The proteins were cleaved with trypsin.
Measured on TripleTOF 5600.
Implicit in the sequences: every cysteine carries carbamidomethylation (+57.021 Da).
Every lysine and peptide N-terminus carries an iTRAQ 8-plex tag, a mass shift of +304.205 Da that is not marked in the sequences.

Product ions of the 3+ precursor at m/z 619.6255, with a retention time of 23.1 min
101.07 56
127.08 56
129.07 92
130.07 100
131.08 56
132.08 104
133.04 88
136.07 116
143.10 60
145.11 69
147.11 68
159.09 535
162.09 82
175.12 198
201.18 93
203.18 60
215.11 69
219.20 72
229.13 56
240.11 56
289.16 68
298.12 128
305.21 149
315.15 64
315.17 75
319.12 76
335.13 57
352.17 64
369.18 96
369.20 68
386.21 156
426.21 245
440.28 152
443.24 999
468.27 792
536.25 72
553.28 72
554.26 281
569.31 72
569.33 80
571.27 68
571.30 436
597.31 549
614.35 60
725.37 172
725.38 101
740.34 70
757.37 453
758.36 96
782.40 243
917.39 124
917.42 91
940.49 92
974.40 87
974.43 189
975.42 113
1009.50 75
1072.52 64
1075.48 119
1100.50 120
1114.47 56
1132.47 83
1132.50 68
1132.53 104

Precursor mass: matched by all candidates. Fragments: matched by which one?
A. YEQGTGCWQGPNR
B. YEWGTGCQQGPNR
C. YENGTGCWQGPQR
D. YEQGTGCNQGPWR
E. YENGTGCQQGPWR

Option A, YEQGTGCWQGPNR. Matched b and y ions by option: 15 for A, 7 for B, 4 for C, 11 for D and 3 for E.

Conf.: very high
Fragment annotation: 443.24 [y4+]; 468.27 [b1+]; 597.31 [b2+]; 159.09 [imm(W)]; 757.37 [y6+]; 571.30 [y5+]; 554.26 [y5-NH3+]; 426.21 [y4-NH3+]; 782.40 [b4+]; 175.12 [y1+]; 974.43 [y8+]; 386.21 [y3+]; 440.28 [a1+]; 305.21 [whole tag]; 1100.50 [b7+]; 1075.48 [y9+]; 136.07 [imm(Y)]; 725.38 [b3+]; 369.18 [y3-NH3+]; 917.42 [y7+]; 133.04 [imm(C(cam))]; 569.33 [a2+]; 740.34 [y6-NH3+]; 289.16 [y2+]; 1132.50 [y10+]; 1114.47 [y10-H2O+]; 101.07 [imm(Q)]